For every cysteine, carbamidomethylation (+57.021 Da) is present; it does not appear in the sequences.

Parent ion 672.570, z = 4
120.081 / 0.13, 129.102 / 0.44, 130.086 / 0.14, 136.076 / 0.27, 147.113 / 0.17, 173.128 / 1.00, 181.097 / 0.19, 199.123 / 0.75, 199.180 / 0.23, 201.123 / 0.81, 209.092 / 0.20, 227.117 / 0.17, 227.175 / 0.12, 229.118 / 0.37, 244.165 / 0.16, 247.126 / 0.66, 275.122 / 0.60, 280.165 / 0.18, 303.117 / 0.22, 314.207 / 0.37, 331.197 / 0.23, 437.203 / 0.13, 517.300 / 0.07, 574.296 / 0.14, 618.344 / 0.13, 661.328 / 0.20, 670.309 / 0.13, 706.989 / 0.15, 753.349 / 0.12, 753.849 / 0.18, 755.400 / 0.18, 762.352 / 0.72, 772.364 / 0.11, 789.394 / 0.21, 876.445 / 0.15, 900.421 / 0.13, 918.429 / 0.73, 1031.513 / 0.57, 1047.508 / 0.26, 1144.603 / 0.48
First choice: SSVVKGRFMGDPSYEYEHTELQK
Confidence in the match: 0.90
Also possible: none found
Formula: C118H179N31O39S; From protein: Radial spoke head protein 9 homolog (RSPH9, Q9H1X1); Residues: 96-118; Species: Homo sapiens; Neutral mass: 2686.251 Da; Order not shown by the fragments: S1-V4, K5-D11, P12-S13, Y14-E15, Y16-E17, E20-Q22
What each peak is:
120.081 → immonium F
129.102 → y(1)-18
130.086 → y(1)-17
136.076 → immonium Y
147.113 → y(1)
517.300 → y(4)
618.344 → y(5)
670.309 → y(10)^2
753.349 → y(12)-18^2
753.849 → y(12)-17^2
755.400 → y(6)
762.352 → y(12)^2
772.364 → y(19)^3
1047.508 → y(8)

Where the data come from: Sample from Homo sapiens. Method used for fragmentation: HCD.